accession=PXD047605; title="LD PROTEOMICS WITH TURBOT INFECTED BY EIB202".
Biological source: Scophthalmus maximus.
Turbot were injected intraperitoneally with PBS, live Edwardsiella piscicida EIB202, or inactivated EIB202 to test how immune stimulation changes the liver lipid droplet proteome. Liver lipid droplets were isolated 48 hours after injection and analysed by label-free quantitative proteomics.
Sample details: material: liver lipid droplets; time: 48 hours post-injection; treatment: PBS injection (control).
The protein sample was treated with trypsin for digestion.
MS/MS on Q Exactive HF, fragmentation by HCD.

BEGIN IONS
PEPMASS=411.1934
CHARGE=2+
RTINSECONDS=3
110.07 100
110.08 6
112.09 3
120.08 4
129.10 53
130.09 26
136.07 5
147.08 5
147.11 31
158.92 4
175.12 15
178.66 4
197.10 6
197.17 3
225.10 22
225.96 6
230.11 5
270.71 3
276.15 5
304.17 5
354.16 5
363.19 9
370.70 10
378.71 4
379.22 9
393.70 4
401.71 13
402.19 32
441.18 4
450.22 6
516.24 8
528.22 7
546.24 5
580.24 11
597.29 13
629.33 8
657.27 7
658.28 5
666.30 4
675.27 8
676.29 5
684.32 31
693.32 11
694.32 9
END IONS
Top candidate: HSFSSEK
Chance of being right: 0.99
PTMs: none; Intensity explained: 68%; Cleavages seen: 6 of 6; Order not shown by the fragments: none
Marked peaks: 110.07 imm(H), 129.10 y1-18, 402.19 p-18^2, 147.11 y1, 684.32 y6, 130.09 y1-17, 225.10 b2, 597.29 y5, 363.19 y3, 675.27 b6, 657.27 b6-18, 528.22 b5-18, 450.22 y4, 197.10 a2, 546.24 b5, 276.15 y2, 354.16 b3-18, 120.08 imm(F)